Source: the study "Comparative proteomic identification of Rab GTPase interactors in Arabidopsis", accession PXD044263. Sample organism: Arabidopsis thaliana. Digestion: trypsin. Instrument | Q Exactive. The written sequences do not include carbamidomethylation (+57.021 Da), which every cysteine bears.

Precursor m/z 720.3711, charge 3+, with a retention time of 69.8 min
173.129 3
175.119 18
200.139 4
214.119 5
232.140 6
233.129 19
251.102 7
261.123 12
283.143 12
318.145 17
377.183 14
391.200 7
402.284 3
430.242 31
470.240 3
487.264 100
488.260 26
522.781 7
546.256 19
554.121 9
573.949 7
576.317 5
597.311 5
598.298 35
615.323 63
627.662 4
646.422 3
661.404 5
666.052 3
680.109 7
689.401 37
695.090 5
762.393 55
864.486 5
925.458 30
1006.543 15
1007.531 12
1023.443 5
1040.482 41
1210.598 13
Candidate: AKVNYLPYGIDYFQGPTGR (0.99)
PTMs: none; Theoretical neutral mass: 2158.0847 Da; Precursor mass error: +3.1 ppm; Share of listed intensity explained: 84%; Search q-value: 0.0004; Neutral mass: 2158.091 Da; Order not fixed by the main ion series: A1-K2, V3-Y5, P7-Y8, P16-T17
Ions assigned:
y1: 175.12
b2: 200.14
internal-VN: 214.12
y2: 232.14
internal-PY-CO: 233.13
internal-PY: 261.12
internal-QGP: 283.14
internal-PYG: 318.15
internal-VNY: 377.18
internal-NYL: 391.20
y4: 430.24
y5-NH3: 470.24
y5: 487.26
internal-PYGID: 546.26
b5: 576.32
y6-H2O: 597.31
y6-NH3: 598.30
y6: 615.32
a6: 661.40
b6: 689.40
y7: 762.39
y8: 925.46
b9: 1006.54
y9: 1040.48
y11: 1210.60